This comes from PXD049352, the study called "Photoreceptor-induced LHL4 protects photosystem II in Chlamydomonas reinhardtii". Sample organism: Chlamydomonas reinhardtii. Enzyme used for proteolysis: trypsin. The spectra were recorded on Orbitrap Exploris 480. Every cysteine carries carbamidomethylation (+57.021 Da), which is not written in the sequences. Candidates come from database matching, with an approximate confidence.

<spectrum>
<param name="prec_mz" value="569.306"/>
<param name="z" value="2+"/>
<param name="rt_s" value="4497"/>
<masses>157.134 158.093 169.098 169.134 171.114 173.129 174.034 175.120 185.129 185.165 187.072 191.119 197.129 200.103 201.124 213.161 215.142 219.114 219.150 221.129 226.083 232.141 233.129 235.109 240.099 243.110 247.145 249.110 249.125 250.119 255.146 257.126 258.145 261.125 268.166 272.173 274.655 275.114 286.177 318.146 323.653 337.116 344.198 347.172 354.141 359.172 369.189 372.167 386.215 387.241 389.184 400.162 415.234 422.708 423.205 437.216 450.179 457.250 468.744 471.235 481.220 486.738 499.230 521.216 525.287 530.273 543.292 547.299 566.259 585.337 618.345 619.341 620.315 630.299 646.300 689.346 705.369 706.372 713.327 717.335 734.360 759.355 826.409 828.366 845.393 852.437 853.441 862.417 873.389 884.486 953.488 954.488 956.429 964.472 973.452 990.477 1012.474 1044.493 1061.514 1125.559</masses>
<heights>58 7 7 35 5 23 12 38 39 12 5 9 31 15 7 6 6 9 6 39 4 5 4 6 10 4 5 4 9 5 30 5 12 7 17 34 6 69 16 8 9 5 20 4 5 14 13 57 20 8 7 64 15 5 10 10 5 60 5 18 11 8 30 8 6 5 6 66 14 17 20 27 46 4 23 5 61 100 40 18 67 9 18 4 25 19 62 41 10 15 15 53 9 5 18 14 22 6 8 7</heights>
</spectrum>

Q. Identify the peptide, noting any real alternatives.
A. ALTFSAPAFGR (confidence 0.99)

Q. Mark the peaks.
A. 547.299 -> y5, 705.369 -> y7, 157.134 -> a2, 185.129 -> b2, 175.120 -> y1, 852.437 -> y8, 268.166 -> b3-H2O, 286.177 -> b3, 415.234 -> b4-H2O, 953.488 -> y9, 158.093 -> y1-NH3, 530.273 -> y5-NH3, 232.141 -> y2